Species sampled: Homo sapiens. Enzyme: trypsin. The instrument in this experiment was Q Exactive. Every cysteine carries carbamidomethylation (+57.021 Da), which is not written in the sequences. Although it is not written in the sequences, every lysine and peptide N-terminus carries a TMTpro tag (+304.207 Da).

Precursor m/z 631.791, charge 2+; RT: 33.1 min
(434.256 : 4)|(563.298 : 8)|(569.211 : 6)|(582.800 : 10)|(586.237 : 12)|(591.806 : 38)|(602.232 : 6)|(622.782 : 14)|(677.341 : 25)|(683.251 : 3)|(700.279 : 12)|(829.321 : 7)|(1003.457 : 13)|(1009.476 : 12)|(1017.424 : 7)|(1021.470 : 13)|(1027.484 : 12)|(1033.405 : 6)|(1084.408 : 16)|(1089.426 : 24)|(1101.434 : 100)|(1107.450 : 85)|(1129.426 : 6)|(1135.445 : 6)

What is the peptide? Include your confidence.
EENPY[+79.9663]AR
Confidence: 99%
Not ruled out: -

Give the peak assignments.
[(434.26, "b(1)"), (563.30, "b(2)"), (569.21, "y(4)-NH3"), (582.80, "precursor-H3PO4^2"), (586.24, "y(4)"), (622.78, "precursor-H2O^2"), (677.34, "b(3)"), (683.25, "y(5)-NH3"), (700.28, "y(5)"), (829.32, "y(6)"), (1017.42, "b(5)")]